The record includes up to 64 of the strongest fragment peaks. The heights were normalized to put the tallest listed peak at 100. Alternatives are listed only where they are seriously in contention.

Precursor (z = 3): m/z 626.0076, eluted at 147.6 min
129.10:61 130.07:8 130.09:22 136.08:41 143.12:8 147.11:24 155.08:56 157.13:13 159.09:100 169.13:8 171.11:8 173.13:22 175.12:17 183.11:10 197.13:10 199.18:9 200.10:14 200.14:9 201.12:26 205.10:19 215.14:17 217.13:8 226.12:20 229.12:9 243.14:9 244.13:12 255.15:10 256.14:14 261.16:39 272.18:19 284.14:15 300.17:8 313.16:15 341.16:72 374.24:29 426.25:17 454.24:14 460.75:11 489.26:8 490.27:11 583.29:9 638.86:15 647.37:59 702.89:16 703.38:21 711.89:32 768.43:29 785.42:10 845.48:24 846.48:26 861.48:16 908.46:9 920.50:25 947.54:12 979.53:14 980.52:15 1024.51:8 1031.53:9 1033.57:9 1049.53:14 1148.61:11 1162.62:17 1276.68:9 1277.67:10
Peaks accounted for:
  147.11 y1 +K
  261.16 y2 +N
  374.24 y3 +L
  489.26 y4 +D
  647.37 y12 2+
  711.89 y13 2+ +E
  768.43 y14 2+ +L
  861.48 y15 2+ +W
  155.08 b2 +GP
  341.16 b3 +W
  454.24 b4 +L
  583.29 b5 +E
  129.10 y1-H2O
  130.09 y1-NH3
  244.13 y2-NH3
  638.86 y12-NH3 2+
  702.89 y13-H2O 2+
  313.16 a3
  426.25 a4
  143.12 int GL-CO
  171.11 int GL
  201.12 int LD-CO
  215.14 int LE-CO
  229.12 int LD
  243.14 int LE
  256.14 int PW-CO
  272.18 int WL-CO
  284.14 int PW
  300.17 int WL
  159.09 imm. W
  703.38 y13-H2O 2+ 13C
Top hit: GPWLEPLRGPNGLDLNK
Posterior probability: 0.99
Chemical formula: C85H134N24O24 | Theoretical neutral mass: 1875.0003 Da | Error: +0.4 ppm | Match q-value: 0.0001 | Observed mass: 1875.001 Da

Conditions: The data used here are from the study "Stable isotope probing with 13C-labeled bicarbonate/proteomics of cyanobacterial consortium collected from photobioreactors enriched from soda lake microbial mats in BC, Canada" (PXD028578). The protease here was trypsin. The measurements used Q Exactive as the mass spectrometer and HCD for fragmentation.